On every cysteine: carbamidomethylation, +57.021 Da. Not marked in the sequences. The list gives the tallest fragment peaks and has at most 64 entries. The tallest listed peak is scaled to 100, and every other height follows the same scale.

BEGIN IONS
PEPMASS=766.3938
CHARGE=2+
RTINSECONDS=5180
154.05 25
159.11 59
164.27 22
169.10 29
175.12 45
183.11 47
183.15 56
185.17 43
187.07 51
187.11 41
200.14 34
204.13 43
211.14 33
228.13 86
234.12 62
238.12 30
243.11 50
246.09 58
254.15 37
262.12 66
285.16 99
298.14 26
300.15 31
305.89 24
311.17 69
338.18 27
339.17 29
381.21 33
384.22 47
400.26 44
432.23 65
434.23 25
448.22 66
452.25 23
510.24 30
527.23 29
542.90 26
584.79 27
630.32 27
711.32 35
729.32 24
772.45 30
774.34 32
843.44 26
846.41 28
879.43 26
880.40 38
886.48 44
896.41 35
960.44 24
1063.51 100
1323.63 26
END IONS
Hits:
1. LNGAIGYVEYAYAK [fairly high, 90%]
Matched intensity: 24%
Bond coverage: 6 of 13
Neutral mass: 1530.773 Da
Peak labels: 381.21 (y3), 452.25 (y4), 843.44 (y7), 1063.51 (y9), 228.13 (b2), 285.16 (b3), 338.18 (b4-H2O), 339.17 (b4-NH3), 200.14 (a2), 243.11 (internal-NGA)

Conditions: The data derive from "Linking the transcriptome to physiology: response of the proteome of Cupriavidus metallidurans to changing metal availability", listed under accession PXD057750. Species sampled: Cupriavidus metallidurans CH34. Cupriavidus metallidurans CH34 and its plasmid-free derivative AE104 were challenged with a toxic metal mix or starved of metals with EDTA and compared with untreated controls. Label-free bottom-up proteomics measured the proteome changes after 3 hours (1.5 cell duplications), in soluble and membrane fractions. The digesting enzyme was trypsin. Note that the data were acquired on Orbitrap Exploris 480 with HCD fragmentation.